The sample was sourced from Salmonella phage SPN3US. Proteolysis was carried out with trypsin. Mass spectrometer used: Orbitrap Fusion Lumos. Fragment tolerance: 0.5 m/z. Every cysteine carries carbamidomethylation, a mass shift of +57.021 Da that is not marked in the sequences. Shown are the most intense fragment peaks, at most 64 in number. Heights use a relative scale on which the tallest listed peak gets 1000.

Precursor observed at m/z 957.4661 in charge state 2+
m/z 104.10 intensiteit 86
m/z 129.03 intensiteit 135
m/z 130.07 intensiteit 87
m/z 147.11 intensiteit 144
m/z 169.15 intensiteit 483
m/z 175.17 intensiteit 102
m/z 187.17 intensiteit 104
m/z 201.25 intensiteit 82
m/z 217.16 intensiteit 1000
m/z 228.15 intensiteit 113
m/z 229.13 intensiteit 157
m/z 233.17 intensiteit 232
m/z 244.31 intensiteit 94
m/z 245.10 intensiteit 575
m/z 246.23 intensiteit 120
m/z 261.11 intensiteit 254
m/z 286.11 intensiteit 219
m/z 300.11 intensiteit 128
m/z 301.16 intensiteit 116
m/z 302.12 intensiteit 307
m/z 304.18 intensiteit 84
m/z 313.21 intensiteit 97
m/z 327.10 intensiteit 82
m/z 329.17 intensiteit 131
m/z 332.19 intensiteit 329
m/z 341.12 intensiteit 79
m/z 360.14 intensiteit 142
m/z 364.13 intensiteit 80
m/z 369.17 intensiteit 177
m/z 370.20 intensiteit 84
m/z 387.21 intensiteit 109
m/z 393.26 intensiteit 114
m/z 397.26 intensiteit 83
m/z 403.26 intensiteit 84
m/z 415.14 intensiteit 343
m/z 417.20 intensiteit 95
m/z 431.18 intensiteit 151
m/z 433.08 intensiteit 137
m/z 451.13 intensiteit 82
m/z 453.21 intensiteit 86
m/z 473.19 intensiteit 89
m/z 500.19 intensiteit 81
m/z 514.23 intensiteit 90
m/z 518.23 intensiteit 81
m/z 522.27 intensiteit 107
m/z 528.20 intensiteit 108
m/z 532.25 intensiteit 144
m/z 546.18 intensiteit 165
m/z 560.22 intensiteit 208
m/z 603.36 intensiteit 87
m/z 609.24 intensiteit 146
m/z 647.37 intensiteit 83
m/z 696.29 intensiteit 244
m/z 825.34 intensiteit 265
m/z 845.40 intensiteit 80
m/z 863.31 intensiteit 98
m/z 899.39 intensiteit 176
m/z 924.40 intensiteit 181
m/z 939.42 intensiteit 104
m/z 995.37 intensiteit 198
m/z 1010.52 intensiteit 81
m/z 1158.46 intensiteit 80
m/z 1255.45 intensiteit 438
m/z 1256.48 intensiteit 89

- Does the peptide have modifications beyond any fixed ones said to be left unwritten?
  None.

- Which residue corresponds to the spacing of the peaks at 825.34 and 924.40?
  The interval measures 99.06 and matches valine (V), residue mass 99.07.

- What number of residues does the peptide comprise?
  A total of 17 residues.

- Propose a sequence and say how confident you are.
  IMLDGEPYAVESSEFVK
Posterior probability: 99%
Not ruled out: n/a

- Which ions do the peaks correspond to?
  147.11 (y1), 393.26 (y3), 522.27 (y4), 609.24 (y5), 696.29 (y6), 825.34 (y7), 924.40 (y8), 995.37 (y9), 1158.46 (y10), 1255.45 (y11), 245.10 (b2), 473.19 (b4), 129.03 (y1-18), 228.15 (y2-18), 229.13 (y2-17), 341.12 (b3-17), 217.16 (a2), 104.10 (imm(M)), 1256.48 (y11 M+1)

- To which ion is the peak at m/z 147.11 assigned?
  It is y1 at m/z 147.11: the last residue (K), charge 1+.

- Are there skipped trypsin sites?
  There are none.

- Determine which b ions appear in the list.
  b2 and b4.

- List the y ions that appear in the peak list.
  y1, y3, y4, y5, y6, y7, y8, y9, y10 and y11.